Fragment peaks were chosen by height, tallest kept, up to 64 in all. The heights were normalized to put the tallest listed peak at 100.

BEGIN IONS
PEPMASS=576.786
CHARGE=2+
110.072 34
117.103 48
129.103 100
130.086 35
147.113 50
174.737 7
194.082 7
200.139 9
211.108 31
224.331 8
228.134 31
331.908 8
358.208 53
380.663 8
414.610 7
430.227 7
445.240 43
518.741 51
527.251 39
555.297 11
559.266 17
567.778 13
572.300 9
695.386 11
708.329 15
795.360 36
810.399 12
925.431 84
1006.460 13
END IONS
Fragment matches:
mz,ion
147.113,y1
358.208,y3
445.240,y4
695.386,y6
810.399,y7
925.431,y8
527.251,y9^2
228.134,b2
708.329,b6
795.360,b7
1006.460,b9
129.103,y1-18
130.086,y1-17
518.741,y9-17^2
211.108,b2-17
200.139,a2
567.778,p-18^2
110.072,immonium H
Top hit: VQDN(+0.98)HLSPNK, secure, 98%
Elemental formula: C48H77N15O18
Calculated mass: 1151.5571 Da
Explained intensity: 83%
Protein's organism: Mus musculus
Measured neutral mass: 1151.557 Da
Order not fixed by the main ion series: H5-L6, P8-N9

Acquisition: The specimen is from Mus musculus. Conditions of this sample: material: brain. Digest: trypsin. Acquisition was done on Q Exactive.